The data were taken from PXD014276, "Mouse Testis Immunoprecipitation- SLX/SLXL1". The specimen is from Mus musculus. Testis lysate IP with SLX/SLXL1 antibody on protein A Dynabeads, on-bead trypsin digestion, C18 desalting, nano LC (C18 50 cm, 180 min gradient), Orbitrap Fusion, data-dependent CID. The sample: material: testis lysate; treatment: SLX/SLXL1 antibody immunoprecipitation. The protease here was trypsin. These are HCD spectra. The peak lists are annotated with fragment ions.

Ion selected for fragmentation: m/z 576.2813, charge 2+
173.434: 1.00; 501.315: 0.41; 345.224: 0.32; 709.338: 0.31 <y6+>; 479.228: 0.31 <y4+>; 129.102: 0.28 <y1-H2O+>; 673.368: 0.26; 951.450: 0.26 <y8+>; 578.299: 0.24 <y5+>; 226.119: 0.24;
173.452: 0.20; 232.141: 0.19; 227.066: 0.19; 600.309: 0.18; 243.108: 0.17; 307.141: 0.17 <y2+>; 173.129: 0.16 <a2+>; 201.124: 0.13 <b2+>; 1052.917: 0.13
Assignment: VTNQMVTAC[+57.0215]K
ID confidence: 90%
Competing matches: VTNQMISAC[+57.0215]K, 5%
More than one sequence is compatible with the scan.
Formula: C46H82N14O16S2
Share of listed intensity explained: 36%
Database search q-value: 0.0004
Species: Mus musculus
Stretches of unproven order: V1-T2, N3-Q4, T7-A8, C9-K10